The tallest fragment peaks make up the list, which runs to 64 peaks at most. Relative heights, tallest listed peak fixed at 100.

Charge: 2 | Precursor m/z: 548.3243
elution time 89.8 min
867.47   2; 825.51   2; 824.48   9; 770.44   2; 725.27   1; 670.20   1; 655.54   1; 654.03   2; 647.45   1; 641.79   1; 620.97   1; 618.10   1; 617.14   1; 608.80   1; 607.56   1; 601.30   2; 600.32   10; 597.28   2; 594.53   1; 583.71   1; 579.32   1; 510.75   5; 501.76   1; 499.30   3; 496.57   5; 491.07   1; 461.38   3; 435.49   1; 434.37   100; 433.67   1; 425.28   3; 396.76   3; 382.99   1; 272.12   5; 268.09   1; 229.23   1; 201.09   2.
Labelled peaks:
  272.12 y3
  499.30 y5
  600.32 y6
  434.37 y9(2+)
  824.48 b8
  461.38 b9(2+)
  510.75 b10(2+)
  425.28 y9-H2O(2+)
  601.30 y6+i
  825.51 b8+i
Candidate sequences:
- DLPGLTKVPVG	very strong
Mods: none | Theoretical neutral mass: 1094.6336 Da | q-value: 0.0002 | Precursor neutral mass: 1094.634 Da | Residues whose order the peaks leave open: D1-L2, P3-L5, K7-V8

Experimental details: The origin of the sample is Schizosaccharomyces pombe OY26. Experimental condition: strain: oy26; material: whole cell lysate; extract: in-gel digest with AspN. Protein digestion was performed with Asp-N. Setup: LTQ Orbitrap Elite, CID. Fragment m/z values are accurate only to about 0.5.